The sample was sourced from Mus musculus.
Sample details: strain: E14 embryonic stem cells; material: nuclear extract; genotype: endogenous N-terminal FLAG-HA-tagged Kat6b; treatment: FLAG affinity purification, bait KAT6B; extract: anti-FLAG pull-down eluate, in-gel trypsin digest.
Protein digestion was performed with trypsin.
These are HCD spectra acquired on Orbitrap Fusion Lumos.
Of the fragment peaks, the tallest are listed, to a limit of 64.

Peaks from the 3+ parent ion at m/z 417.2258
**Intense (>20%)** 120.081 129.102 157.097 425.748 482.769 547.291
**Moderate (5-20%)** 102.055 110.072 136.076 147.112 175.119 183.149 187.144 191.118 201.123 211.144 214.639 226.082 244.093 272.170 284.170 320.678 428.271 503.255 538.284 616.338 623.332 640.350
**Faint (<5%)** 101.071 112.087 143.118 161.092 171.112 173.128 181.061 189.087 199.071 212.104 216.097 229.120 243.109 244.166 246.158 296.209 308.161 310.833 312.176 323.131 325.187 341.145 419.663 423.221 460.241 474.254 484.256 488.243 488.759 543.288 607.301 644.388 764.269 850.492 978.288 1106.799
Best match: GVENPLPDRPR
ID confidence: 99%
Mods: none
Monoisotopic mass: 1248.6575 Da
Precursor error: -1.5 ppm
Cleavages seen: 7 of 10
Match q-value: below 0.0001
Protein match: Serine/threonine-protein kinase PLK1 (Plk1, Q07832)
Neutral mass: 1248.656 Da
Order taken from the database: G1-V2, P5-L6, P7-D8
Annotated peaks:
mz,ion
175.119,y1
272.170,y2
428.271,y3
214.639,y3++
640.350,y5
320.678,y5++
850.492,y7
425.748,y7++
482.769,y8++
547.291,y9++
157.097,b2
538.284,b10++
623.332,y5-NH3
474.254,y8-NH3++
129.102,a2
183.149,internal-PL-CO
211.144,internal-PL
212.104,internal-NP
216.097,internal-EN-CO
226.082,internal-EN-H2O
244.093,internal-EN
325.187,internal-NPL
341.145,internal-ENP
423.221,internal-PLPD
102.055,E immonium
112.087,R-NH3 immonium